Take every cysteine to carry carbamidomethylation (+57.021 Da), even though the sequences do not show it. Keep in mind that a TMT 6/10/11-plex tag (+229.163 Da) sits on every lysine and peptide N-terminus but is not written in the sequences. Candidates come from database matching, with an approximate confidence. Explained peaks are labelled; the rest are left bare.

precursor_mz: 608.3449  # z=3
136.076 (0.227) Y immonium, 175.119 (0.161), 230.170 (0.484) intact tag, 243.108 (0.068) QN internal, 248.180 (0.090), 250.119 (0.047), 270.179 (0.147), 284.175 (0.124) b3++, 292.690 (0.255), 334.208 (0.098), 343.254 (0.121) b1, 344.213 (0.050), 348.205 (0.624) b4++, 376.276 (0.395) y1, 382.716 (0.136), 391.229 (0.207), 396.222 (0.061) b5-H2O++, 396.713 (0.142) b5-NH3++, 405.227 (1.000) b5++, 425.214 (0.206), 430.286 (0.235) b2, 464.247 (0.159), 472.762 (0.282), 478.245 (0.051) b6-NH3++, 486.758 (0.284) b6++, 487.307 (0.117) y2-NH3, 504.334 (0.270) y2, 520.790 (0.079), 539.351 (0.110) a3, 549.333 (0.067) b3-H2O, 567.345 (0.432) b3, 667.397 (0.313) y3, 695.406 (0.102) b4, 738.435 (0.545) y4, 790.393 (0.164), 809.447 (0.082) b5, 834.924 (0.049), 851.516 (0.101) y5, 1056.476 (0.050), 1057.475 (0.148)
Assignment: ISHQNYIAYQK
Certainty: confident
PTMs: only the fixed ones
Molecular formula: C78[13C]8H133N19[15N]2O22
Theoretical neutral mass: 1822.0143 Da
Error: -0.8 ppm
Intensity explained: 72%
Bond coverage: 10 of 10
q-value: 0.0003
Species: Homo sapiens
Order not fixed by the main ion series: none

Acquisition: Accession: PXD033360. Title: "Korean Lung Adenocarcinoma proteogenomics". Taxonomy: Homo sapiens. The proteins had been digested by trypsin. Fragmentation by HCD; spectra measured on Q Exactive.